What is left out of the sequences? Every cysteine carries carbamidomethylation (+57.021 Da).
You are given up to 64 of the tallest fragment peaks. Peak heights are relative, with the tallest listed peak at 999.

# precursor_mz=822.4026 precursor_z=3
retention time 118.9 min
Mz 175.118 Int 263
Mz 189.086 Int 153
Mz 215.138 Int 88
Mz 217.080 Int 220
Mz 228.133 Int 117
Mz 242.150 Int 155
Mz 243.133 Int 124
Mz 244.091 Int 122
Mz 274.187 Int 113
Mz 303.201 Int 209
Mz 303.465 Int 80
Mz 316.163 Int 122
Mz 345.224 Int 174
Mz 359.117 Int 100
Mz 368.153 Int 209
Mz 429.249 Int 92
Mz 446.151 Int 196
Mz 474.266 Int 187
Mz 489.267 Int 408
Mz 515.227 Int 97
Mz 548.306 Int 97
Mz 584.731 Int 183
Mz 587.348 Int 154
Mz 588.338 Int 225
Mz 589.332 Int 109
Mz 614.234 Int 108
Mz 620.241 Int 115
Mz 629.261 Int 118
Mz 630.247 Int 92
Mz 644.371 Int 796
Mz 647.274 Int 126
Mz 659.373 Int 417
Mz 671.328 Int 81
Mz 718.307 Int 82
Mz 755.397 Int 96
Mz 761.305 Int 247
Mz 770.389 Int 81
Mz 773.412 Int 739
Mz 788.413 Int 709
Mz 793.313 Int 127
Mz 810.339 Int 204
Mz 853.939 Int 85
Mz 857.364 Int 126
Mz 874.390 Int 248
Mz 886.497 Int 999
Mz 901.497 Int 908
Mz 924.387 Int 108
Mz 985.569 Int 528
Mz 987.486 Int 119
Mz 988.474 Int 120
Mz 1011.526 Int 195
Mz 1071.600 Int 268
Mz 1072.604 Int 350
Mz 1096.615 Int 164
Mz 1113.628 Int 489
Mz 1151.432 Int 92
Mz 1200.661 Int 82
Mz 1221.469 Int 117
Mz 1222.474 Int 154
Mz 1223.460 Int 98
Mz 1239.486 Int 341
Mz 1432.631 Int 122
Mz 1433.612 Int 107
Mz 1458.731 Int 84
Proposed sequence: QQQFDYNEDAIQVLEGLEAVR, probability 99%
Elemental formula: C107H165N29O38
Calculated mass: 2464.1870 Da
Precursor error: -0.4 ppm
Share of listed intensity explained: 51%
Source protein: DNA topoisomerase 4 subunit B (parE, A0ABM5LWY9)
Species: Bacillus atrophaeus
Precursor neutral mass: 2464.186 Da
Residues the ladder does not order: Q1-D5, E8-A10
Interpreted peaks:
Mz 175.118 Int 263 (y1)
Mz 189.086 Int 153 (none)
Mz 215.138 Int 88 (LE-28 internal)
Mz 217.080 Int 220 (none)
Mz 228.133 Int 117 (QV internal)
Mz 242.150 Int 155 (IQ internal)
Mz 243.133 Int 124 (LE internal)
Mz 244.091 Int 122 (NE internal)
Mz 274.187 Int 113 (y2)
Mz 303.201 Int 209 (none)
Mz 303.465 Int 80 (none)
Mz 316.163 Int 122 (none)
Mz 345.224 Int 174 (y3)
Mz 359.117 Int 100 (NED internal)
Mz 368.153 Int 209 (b3-17)
Mz 429.249 Int 92 (none)
Mz 446.151 Int 196 (none)
Mz 474.266 Int 187 (y4)
Mz 489.267 Int 408 (none)
Mz 515.227 Int 97 (b4-17)
Mz 548.306 Int 97 (y10-18^2)
Mz 584.731 Int 183 (none)
Mz 587.348 Int 154 (y5)
Mz 588.338 Int 225 (none)
Mz 589.332 Int 109 (none)
Mz 614.234 Int 108 (none)
Mz 620.241 Int 115 (none)
Mz 629.261 Int 118 (b5-18)
Mz 630.247 Int 92 (b5-17)
Mz 644.371 Int 796 (y6)
Mz 647.274 Int 126 (b5)
Mz 659.373 Int 417 (none)
Mz 671.328 Int 81 (none)
Mz 718.307 Int 82 (none)
Mz 755.397 Int 96 (y7-18)
Mz 761.305 Int 247 (none)
Mz 770.389 Int 81 (none)
Mz 773.412 Int 739 (y7)
Mz 788.413 Int 709 (none)
Mz 793.313 Int 127 (b6-17)
Mz 810.339 Int 204 (b6)
Mz 853.939 Int 85 (none)
Mz 857.364 Int 126 (none)
Mz 874.390 Int 248 (none)
Mz 886.497 Int 999 (y8)
Mz 901.497 Int 908 (none)
Mz 924.387 Int 108 (b7)
Mz 985.569 Int 528 (y9)
Mz 987.486 Int 119 (none)
Mz 988.474 Int 120 (none)
Mz 1011.526 Int 195 (none)
Mz 1071.600 Int 268 (none)
Mz 1072.604 Int 350 (none)
Mz 1096.615 Int 164 (none)
Mz 1113.628 Int 489 (y10)
Mz 1151.432 Int 92 (b9-17)
Mz 1200.661 Int 82 (none)
Mz 1221.469 Int 117 (b10-18)
Mz 1222.474 Int 154 (b10-18+i)
Mz 1223.460 Int 98 (none)
Mz 1239.486 Int 341 (b10)
Mz 1432.631 Int 122 (none)
Mz 1433.612 Int 107 (none)
Mz 1458.731 Int 84 (none)

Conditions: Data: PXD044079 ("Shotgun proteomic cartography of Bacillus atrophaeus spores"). This sample is of Bacillus atrophaeus ATCC 9372 origin. Experimental condition: strain: ATCC 9372; material: spores; extract: SDS-PAGE single band, trypsin digest. Digestion: trypsin. Spectra from Q Exactive HF.